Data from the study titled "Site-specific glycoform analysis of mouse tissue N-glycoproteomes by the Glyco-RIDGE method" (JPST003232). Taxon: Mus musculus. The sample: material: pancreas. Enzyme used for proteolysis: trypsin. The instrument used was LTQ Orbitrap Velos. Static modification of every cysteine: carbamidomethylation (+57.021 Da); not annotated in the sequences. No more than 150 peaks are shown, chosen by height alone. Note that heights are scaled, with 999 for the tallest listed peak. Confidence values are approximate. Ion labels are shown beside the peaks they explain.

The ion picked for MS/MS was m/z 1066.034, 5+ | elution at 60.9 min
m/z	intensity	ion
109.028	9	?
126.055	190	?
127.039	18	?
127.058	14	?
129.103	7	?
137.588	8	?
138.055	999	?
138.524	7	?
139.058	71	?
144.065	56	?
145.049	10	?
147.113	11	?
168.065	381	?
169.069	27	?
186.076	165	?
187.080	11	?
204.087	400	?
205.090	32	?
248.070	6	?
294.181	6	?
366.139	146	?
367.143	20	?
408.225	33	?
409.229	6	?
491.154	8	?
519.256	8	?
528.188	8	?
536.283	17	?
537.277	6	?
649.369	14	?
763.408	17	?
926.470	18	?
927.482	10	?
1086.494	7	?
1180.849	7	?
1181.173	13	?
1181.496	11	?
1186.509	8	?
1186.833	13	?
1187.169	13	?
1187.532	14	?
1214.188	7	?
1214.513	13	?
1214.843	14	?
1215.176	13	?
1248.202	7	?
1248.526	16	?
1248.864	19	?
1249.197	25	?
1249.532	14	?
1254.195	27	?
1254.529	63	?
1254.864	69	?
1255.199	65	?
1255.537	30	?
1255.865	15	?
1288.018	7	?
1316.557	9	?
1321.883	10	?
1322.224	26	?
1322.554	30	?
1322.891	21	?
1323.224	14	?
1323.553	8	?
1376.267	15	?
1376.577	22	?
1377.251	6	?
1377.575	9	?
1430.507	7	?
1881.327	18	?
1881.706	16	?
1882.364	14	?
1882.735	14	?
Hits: unassigned
Observed mass: 5325.134 Da